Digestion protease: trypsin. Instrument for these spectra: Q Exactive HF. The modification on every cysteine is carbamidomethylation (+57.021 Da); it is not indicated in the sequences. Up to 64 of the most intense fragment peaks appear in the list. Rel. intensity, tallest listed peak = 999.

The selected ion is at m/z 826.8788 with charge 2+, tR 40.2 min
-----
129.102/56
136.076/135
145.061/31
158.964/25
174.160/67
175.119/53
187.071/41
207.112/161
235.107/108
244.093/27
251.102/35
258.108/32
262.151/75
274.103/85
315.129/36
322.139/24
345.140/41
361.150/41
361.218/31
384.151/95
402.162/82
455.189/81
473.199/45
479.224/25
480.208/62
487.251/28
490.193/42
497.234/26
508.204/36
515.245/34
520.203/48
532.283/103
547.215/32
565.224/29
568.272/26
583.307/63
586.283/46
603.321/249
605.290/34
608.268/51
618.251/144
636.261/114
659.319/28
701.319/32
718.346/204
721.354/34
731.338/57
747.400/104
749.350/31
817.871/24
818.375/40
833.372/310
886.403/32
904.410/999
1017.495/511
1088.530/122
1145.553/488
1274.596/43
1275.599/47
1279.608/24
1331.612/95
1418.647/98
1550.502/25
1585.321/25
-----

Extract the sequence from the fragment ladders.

The precursor is at m/z 826.8788, its charge is 2+, and its neutral mass is 1651.743 Da.

The y series goes from the C-terminus, and its starting value is water plus a proton (19.018):
y1 175.119: +156.101 = R
y2 262.151: +87.032 = S
y3 361.218: +99.067 = V
y5 532.283: +171.065 = a gap, perhaps G + N
y6 603.321: +71.038 = A
y7 718.346: +115.025 = D
y8 833.372: +115.026 = D
y9 904.410: +71.038 = A
y10 1017.495: +113.085 = L/I
y11 1088.530: +71.035 = A
y12 1145.553: +57.023 = G
y13 1274.596: +129.043 = E
y14 1331.612: +57.016 = G
y15 1418.647: +87.035 = S
Difference between MH+ and the last y ion: 234.10 = a gap, perhaps A + Y, or F + S, or H + P

Here is the b series, read from the N-terminus and starting from a proton (1.007):
b2 235.107: +234.100 = a gap, perhaps A + Y, or F + S, or H + P
b3 322.139: +87.032 = S
b? 508.204: +186.065 = a gap, perhaps W, or A + D, or E + G
b? 565.224: +57.020 = G
b? 636.261: +71.037 = A
b? 749.350: +113.089 = L/I

Reading, N- to C-terminus: <234.100>SGEGALADDA<171.065>VSR (unresolved stretches are given as masses). Each L may be isoleucine.

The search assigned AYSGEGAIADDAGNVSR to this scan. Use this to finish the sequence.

234.100 Da is AY, whose residues add up to 234.100.
171.065 Da is GN, whose residues add up to 171.064.
Calculated mass 1651.744 Da; observed 1651.743 Da.

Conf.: firm
Identified fragments:
ion	m/z
imm Y	136.076
int SG	145.061
y1	175.119
int GE	187.071
a2	207.112
b2	235.107
int GEG	244.093
int YS	251.102
int EGA	258.108
y2	262.151
int SGE	274.103
int GEGA	315.129
b3	322.139
b4-H2O	361.150
y3	361.218
a5	480.208
b5-H2O	490.193
b5	508.204
y5	532.283
b6-H2O	547.215
b6	565.224
y6	603.321
a7	608.268
b7-H2O	618.251
b7	636.261
y7-NH3	701.319
y7	718.346
a8	721.354
b8-H2O	731.338
b8	749.350
parent-H2O++	817.871
parent-H2O++ isotope	818.375
y8	833.372
y9-H2O	886.403
y9	904.410
y10	1017.495
y11	1088.530
y12	1145.553
y13	1274.596
y13 isotope	1275.599
y14	1331.612
y15	1418.647